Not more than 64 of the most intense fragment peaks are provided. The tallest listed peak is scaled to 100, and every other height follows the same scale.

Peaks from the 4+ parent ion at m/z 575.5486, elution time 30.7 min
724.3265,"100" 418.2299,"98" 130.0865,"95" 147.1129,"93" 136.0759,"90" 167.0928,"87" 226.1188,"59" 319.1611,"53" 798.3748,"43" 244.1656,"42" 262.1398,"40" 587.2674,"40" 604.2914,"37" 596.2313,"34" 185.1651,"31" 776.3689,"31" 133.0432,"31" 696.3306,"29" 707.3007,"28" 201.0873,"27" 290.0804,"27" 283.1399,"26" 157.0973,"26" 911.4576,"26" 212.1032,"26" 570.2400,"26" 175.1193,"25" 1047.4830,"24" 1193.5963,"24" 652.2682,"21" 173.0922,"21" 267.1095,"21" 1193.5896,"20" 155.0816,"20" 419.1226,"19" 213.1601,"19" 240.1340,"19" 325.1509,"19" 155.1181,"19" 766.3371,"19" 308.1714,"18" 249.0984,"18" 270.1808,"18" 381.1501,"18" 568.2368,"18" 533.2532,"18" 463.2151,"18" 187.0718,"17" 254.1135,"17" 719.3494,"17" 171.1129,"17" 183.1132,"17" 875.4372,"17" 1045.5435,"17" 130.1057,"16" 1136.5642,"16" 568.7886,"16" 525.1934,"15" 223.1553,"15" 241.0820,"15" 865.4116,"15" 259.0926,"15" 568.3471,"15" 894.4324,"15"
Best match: KAEEEHLGVLGPQLH[+57.0215]ADVGDK (0.90)
Elemental formula: C99H159N29O34
Calculated mass: 2298.1604 Da
Explained intensity: 64%
Bonds covered: 13 of 20
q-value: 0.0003
Stretches of unproven order: K1-E5, L7-G8, V9-L10, P12-Q13
Annotated peaks:
724.3265,"100" [b6] 418.2299,"98" [y4] 130.0865,"95" [y1-17] 147.1129,"93" [y1] 136.0759,"90" [?] 167.0928,"87" [?] 226.1188,"59" [int PQ] 319.1611,"53" [y3] 798.3748,"43" [y7] 244.1656,"42" [?] 262.1398,"40" [y2] 587.2674,"40" [b5] 604.2914,"37" [y6] 596.2313,"34" [?] 185.1651,"31" [int VL-28] 776.3689,"31" [?] 133.0432,"31" [?] 696.3306,"29" [a6] 707.3007,"28" [b6-17] 201.0873,"27" [int AE] 290.0804,"27" [?] 283.1399,"26" [int GPQ] 157.0973,"26" [int GV] 911.4576,"26" [y8] 212.1032,"26" [?] 570.2400,"26" [b5-17] 175.1193,"25" [?] 1047.4830,"24" [?] 1193.5963,"24" [?] 652.2682,"21" [?] 173.0922,"21" [int AE-28] 267.1095,"21" [int EH] 1193.5896,"20" [y11] 155.0816,"20" [int GP] 419.1226,"19" [?] 213.1601,"19" [int VL] 240.1340,"19" [?] 325.1509,"19" [?] 155.1181,"19" [?] 766.3371,"19" [?] 308.1714,"18" [int LH[+57.0215]] 249.0984,"18" [int EH-18] 270.1808,"18" [int LGV] 381.1501,"18" [int H[+57.0215]AD] 568.2368,"18" [?] 533.2532,"18" [y5] 463.2151,"18" [?] 187.0718,"17" [int AD] 254.1135,"17" [?] 719.3494,"17" [int PQLH[+57.0215]AD] 171.1129,"17" [int LG] 183.1132,"17" [b2-17] 875.4372,"17" [?] 1045.5435,"17" [?] 130.1057,"16" [?] 1136.5642,"16" [y10] 568.7886,"16" [y10^2+] 525.1934,"15" [int EEEH] 223.1553,"15" [?] 241.0820,"15" [int EE-18] 865.4116,"15" [?] 259.0926,"15" [int EE] 568.3471,"15" [?] 894.4324,"15" [b8]

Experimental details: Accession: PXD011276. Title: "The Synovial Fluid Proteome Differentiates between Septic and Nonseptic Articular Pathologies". The sample originates from Equus caballus. The study profiles the equine synovial fluid proteome to find protein markers that separate septic from non-septic joint disease, and osteoarthritis from osteochondrosis. Synovial fluid from clinically diagnosed horses and from healthy abattoir joints was compared by label-free quantitative proteomics. The runs here cover the healthy, osteoarthritis and osteochondrosis groups. Recorded for this sample: material: synovial fluid; health: osteoarthritis; extract: ProteoMiner low-abundance protein enrichment, on-bead tryptic digest. Digestion enzyme: trypsin. Which instrument? Q Exactive.